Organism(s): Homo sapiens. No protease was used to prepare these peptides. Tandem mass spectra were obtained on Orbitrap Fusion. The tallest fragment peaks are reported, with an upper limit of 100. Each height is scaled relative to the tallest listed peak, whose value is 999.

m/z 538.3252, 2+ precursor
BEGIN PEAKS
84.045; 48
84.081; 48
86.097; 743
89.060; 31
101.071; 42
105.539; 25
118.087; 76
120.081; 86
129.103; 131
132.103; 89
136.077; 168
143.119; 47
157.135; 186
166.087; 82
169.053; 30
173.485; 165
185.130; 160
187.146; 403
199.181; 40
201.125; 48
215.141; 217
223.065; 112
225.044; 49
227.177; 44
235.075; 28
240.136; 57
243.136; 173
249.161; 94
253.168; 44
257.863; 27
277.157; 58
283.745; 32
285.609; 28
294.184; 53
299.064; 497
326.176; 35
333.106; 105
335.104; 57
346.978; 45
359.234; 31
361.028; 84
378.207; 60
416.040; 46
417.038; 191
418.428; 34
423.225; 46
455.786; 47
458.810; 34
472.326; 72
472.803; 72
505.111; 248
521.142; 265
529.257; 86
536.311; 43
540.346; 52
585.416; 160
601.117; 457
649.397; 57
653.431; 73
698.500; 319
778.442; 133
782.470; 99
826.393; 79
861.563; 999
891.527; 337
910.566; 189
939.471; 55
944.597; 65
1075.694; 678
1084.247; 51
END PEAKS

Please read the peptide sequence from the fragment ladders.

The precursor at m/z 538.3252, charge 2+, has a neutral mass of 1074.636 Da.

Reading from the C-terminal end, the y series starts at water plus a proton (19.018):
y1 166.087: +147.069 = F
y2 294.184: +128.097 = K
y3 423.225: +129.041 = E
y4 536.311: +113.086 = L/I
y5 649.397: +113.086 = L/I
y6 778.442: +129.045 = E
y7 891.527: +113.085 = L/I
MH+ - last y ion: 184.12 = a gap consistent with A + L/I

The b series is read from the N-terminus and starts from a proton (1.007):
b2 185.130: +184.123 = a gap consistent with A + L/I
b? 540.346: +355.216 = a gap that this step does not resolve
b? 653.431: +113.085 = L/I
b? 782.470: +129.039 = E
b? 910.566: +128.096 = K
The whole peptide (MH+ - H2O) lies 147.07 above the last b ion, matching F

These singly charged ions give only part of the sequence: {184.123}LELLEKF. I and L are not distinguished.

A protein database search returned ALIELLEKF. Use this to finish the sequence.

The gap of 184.123 is AL, calculated 184.121.
Total: 1074.632 Da calculated, 1074.636 Da from the precursor.

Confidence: secure, 99%
Peak labels: y(1) +F 166.087, y(2) +K 294.184, y(3) +E 423.225, y(4) +L 536.311, y(5) +L 649.397, y(6) +E 778.442, y(7) +I 891.527, b(2) +AL 185.130, b(5) +IEL 540.346, b(6) +L 653.431, b(7) +E 782.470, b(8) +K 910.566, b(8)^2+ 455.786, y(2)-NH3 277.157, a(2) 157.135, imm(E-H2O) 84.045, imm(K-NH3) 84.081, imm(L/I) 86.097, imm(F) 120.081
Looks chimeric with: TLYLLRLAL/2 at m/z 538.35, with y(1) 132.103, b(2) 215.141, b(3) 378.207, y(4) 472.326, y(5) 585.416, y(6) 698.500, y(7) 861.563, b(8) 944.597